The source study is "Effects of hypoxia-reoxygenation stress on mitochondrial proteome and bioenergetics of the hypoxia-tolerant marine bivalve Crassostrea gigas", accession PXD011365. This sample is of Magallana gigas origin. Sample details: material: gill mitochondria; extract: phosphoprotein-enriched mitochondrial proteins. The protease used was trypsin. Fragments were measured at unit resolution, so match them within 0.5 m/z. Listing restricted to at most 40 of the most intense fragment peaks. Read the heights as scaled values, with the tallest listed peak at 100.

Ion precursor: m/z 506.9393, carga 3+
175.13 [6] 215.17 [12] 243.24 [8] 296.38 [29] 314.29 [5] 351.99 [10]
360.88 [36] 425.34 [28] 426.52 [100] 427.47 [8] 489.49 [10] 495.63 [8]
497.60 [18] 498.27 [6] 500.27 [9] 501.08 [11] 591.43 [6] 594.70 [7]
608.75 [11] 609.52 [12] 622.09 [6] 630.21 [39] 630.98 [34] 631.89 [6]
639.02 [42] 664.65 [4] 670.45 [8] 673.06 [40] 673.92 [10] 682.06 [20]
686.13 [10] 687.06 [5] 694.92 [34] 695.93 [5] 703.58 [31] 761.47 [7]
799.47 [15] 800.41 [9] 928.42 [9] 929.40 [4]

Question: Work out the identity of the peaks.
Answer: [(175.13, "y1 +R"), (591.43, "y4 +FIR"), (296.38, "y4^2"), (360.88, "y5^2 +E"), (425.34, "y6^2 +E"), (639.02, "y10^2"), (426.52, "y10^3"), (703.58, "y11^2 +E"), (243.24, "b2 +IE"), (670.45, "b6"), (799.47, "b7 +E"), (928.42, "b8 +E"), (673.06, "b11^2 +FIR"), (215.17, "a2"), (501.08, "prec-H2O^3"), (800.41, "b7 isotope"), (929.40, "b8 isotope")]

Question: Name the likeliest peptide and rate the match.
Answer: IEAAREEEFIRR, 0.99

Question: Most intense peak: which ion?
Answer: m/z 426.52: y10^3, the last 10 residues (AAREEEFIRR), charge 3+.